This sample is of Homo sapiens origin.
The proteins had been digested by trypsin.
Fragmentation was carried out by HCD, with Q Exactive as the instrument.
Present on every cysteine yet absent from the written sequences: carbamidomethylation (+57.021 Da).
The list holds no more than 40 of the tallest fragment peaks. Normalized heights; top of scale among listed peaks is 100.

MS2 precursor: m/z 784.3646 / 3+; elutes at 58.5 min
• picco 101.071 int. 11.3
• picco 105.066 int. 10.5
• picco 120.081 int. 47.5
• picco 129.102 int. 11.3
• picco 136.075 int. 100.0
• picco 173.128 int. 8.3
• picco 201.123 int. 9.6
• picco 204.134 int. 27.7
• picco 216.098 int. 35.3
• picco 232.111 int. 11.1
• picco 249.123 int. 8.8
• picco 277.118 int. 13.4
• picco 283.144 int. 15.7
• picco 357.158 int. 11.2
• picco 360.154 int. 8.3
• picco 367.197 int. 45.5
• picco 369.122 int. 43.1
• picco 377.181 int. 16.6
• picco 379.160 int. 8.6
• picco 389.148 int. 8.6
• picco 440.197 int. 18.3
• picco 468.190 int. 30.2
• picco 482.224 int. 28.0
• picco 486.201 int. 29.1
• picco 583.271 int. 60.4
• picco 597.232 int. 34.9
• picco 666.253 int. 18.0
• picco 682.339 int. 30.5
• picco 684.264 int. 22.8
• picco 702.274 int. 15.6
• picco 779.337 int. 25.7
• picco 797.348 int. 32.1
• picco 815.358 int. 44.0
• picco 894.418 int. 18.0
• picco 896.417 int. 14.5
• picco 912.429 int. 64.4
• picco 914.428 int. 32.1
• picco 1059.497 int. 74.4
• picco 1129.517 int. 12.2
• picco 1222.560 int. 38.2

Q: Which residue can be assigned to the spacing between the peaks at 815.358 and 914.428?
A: Observed 99.070, residue mass 99.068, matched to valine (V).

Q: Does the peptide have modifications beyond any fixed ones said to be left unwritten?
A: Yes, the peptide is modified: deamidation on Q13.

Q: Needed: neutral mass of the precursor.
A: M = (m/z − 1.00728) × 3 = 2350.072 Da.

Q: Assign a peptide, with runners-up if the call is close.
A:
1. EPCVESLVSQYFQ(deam)TVTDYGK, 98%

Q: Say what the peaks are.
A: Q immonium = 101.071, F immonium = 120.081, y1-H2O = 129.102, Y immonium = 136.075, internal SL-CO = 173.128, internal SL = 201.123, y2 = 204.134, internal SQ = 216.098, internal FQ(deam)-CO = 249.123, internal FQ(deam) = 277.118, internal PCV = 357.158, y3 = 367.197, b3-H2O = 369.122, internal SQY = 379.160, internal CVE = 389.148, b4-H2O = 468.190, y4 = 482.224, b4 = 486.201, y5 = 583.271, b5-H2O = 597.232, y6 = 682.339, b6-H2O = 684.264, b6 = 702.274, b7-H2O = 797.348, b7 = 815.358, y8-H2O = 894.418, b8-H2O = 896.417, y8 = 912.429, b8 = 914.428, y9 = 1059.497, b10 = 1129.517, y10 = 1222.560

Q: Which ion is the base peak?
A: Assignment for m/z 136.075: Y immonium, i.e. the immonium ion of tyrosine.

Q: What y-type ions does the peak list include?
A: y2, y3, y4, y5, y6, y8, y9 and y10.

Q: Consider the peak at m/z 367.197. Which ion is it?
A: The signal at m/z 367.197 corresponds to y3, namely the last 3 residues (YGK), charge 1+.